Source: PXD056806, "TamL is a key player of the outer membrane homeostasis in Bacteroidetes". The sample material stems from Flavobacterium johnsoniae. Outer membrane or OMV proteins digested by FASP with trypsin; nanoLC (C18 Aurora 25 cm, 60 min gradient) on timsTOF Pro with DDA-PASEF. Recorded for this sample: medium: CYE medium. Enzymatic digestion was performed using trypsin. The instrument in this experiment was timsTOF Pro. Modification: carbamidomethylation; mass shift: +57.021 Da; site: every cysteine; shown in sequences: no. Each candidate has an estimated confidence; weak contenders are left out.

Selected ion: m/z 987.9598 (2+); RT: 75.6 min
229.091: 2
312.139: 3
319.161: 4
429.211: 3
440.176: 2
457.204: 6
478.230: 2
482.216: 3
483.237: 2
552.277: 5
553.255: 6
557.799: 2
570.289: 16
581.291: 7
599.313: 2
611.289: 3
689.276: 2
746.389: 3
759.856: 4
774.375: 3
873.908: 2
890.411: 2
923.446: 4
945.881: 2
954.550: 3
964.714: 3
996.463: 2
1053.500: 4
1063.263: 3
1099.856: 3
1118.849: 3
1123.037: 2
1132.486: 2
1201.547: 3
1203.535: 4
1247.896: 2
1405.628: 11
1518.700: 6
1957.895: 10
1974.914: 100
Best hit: GNGVEIGFDYLDNVYGDK
Confidence: strong
Formula: C88H127N21O31
Precursor error: +2.2 ppm
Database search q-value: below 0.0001
Order not fixed by the main ion series: G1-G3, V4-E5, G7-F8, D9-Y10, L11-N13, G16-K18
Labelled peaks:
parent+ 1974.914
b6+ 570.289
y12+ 1405.628
y5+ 581.291
y13+ 1518.700
b6-NH3+ 553.255
b5+ 457.204
b6-H2O+ 552.277
y3+ 319.161
y13++ 759.856
y8+ 923.446
y4+ 482.216
y10+ 1201.547
b8+ 774.375
b3+ 229.091
b5-NH3+ 440.176
y15++ 873.908